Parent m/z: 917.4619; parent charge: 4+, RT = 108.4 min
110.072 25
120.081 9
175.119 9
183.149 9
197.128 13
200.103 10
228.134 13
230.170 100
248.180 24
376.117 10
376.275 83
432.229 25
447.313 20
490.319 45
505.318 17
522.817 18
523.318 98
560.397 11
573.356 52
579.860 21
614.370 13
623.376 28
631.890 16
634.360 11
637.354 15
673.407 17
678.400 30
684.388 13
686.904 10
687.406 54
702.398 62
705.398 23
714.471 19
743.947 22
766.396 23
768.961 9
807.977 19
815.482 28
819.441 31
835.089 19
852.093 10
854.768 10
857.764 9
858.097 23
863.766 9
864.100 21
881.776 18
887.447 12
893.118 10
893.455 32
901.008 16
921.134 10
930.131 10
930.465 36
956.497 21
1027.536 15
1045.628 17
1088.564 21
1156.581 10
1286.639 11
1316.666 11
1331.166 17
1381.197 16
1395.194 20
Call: [TMT6plex]-SDLSRELEEISERLEEAGGATSAQIEM[Oxidation]NK[TMT6plex]
Est. probability: 0.90
Share of listed intensity explained: 34% | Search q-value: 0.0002 | Precursor neutral mass: 3665.818 Da | Stretches of unproven order: S1-D2, L3-S22, A23-Q24
Assigned peaks:
110.072 25 "unassigned"
120.081 9 "unassigned"
175.119 9 "unassigned"
183.149 9 "unassigned"
197.128 13 "unassigned"
200.103 10 "unassigned"
228.134 13 "unassigned"
230.170 100 "intact tag"
248.180 24 "unassigned"
376.117 10 "unassigned"
376.275 83 "y1"
432.229 25 "b2"
447.313 20 "unassigned"
490.319 45 "y2"
505.318 17 "unassigned"
522.817 18 "unassigned"
523.318 98 "unassigned"
560.397 11 "unassigned"
573.356 52 "y3-CH4SO"
579.860 21 "unassigned"
614.370 13 "unassigned"
623.376 28 "unassigned"
631.890 16 "unassigned"
634.360 11 "unassigned"
637.354 15 "y3"
673.407 17 "unassigned"
678.400 30 "unassigned"
684.388 13 "unassigned"
686.904 10 "unassigned"
687.406 54 "unassigned"
702.398 62 "y4-CH4SO"
705.398 23 "unassigned"
714.471 19 "unassigned"
743.947 22 "unassigned"
766.396 23 "y4"
768.961 9 "unassigned"
807.977 19 "unassigned"
815.482 28 "y5-CH4SO"
819.441 31 "unassigned"
835.089 19 "unassigned"
852.093 10 "unassigned"
854.768 10 "unassigned"
857.764 9 "unassigned"
858.097 23 "unassigned"
863.766 9 "b22³⁺"
864.100 21 "b22³⁺ isotope"
881.776 18 "unassigned"
887.447 12 "unassigned"
893.118 10 "unassigned"
893.455 32 "unassigned"
901.008 16 "unassigned"
921.134 10 "unassigned"
930.131 10 "b24³⁺"
930.465 36 "unassigned"
956.497 21 "unassigned"
1027.536 15 "unassigned"
1045.628 17 "unassigned"
1088.564 21 "unassigned"
1156.581 10 "b19-H2O²⁺"
1286.639 11 "b22-NH3²⁺"
1316.666 11 "unassigned"
1331.166 17 "unassigned"
1381.197 16 "unassigned"
1395.194 20 "unassigned"

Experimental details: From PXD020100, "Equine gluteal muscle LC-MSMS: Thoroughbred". Sample species: Equus caballus. Enzymatic digestion was performed using trypsin. Tandem mass spectra were obtained on Q Exactive HF.